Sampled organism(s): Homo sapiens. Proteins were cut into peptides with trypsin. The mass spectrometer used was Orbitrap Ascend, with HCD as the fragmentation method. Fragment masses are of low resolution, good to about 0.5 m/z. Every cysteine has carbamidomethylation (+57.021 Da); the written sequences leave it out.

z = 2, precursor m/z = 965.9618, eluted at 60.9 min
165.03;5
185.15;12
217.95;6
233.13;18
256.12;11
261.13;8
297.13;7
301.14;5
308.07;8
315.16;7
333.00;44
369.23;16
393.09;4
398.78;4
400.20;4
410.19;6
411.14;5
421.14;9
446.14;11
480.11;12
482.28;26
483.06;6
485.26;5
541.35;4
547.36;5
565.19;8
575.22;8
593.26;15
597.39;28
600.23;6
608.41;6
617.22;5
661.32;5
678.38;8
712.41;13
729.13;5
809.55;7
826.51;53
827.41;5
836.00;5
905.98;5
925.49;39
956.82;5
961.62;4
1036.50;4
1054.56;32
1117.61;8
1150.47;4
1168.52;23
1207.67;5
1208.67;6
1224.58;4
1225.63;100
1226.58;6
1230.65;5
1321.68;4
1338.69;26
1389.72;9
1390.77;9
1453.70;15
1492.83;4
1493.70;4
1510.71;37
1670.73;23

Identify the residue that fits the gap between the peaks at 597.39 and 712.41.
A difference of 115.02 is observed; it matches aspartate (D), residue mass 115.03.

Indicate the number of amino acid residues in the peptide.
17 amino acid residues.

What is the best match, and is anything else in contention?
1) IFCGDLGNEVNDDILAR(+10): almost certain

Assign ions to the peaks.
y1 185.15, a2 233.13, y2 256.12, b2 261.13, y3 369.23, a3 393.09, b3 421.14, y4 482.28, a5 565.19, b5-18 575.22, b5 593.26, y5 597.39, a6 678.38, y6 712.41, y7 826.51, y7 13C 827.41, y15^2 836.00, y8 925.49, y9-18 1036.50, y9 1054.56, y10-18 1150.47, y10 1168.52, y11-18 1207.67, y11-17 1208.67, y11 1225.63, y11 13C 1226.58, y12-17 1321.68, y12 1338.69, y13 1453.70, y14-18 1492.83, y14 1510.71, y15 1670.73

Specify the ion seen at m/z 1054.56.
The identity of the m/z 1054.56 peak is y9: the last 9 residues (EVNDDILAR), charge 1+.

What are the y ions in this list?
y1, y2, y3, y4, y5, y6, y7, y8, y9, y10, y11, y12, y13, y14 and y15.

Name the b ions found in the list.
b2, b3 and b5.

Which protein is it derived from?
RNA-binding protein 42 (RBM42, Q9BTD8), residues 383 to 399.